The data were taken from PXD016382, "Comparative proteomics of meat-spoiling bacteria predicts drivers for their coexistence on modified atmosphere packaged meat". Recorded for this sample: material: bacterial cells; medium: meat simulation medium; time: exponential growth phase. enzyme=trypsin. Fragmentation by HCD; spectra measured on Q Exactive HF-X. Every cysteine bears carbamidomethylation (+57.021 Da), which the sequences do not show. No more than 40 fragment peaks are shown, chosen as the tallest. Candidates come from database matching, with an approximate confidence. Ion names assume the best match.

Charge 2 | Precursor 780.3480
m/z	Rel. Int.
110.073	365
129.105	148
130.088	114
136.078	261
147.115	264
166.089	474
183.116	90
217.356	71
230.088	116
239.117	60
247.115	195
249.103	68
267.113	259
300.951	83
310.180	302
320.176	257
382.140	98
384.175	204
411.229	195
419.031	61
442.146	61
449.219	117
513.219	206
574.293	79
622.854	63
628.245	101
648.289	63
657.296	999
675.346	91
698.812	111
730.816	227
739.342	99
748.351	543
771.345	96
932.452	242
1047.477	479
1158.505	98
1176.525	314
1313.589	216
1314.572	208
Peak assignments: H immonium 110.073 | y1-18 129.105 | y1-17 130.088 | Y immonium 136.078 | y1 147.115 | b2-64 183.116 | int(HE-28) 239.117 | b2 247.115 | int(HE-18) 249.103 | int(HE) 267.113 | y2 310.180 | b3-64 320.176 | int(HEN(+0.98)) 382.140 | b3 384.175 | y3 411.229 | b4-64 449.219 | b4 513.219 | y4 574.293 | b5 628.245 | y11-18^2 648.289 | y11^2 657.296 | y5 675.346 | y12-64^2 698.812 | y12^2 730.816 | prec-64^2 748.351 | prec-18^2 771.345 | y8 932.452 | y9 1047.477 | y10-18 1158.505 | y10 1176.525 | y11 1313.589
Peptide candidates:
- VM(+15.99)HEN(+0.98)GAETYTYK - confident, 99%
Modified residues: oxidation on M2 and deamidation on N5
Monoisotopic mass: 1558.6610 Da
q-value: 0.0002
Taxon: Brochothrix thermosphacta
Precursor neutral mass: 1558.681 Da
Stretches of unproven order: G6-E8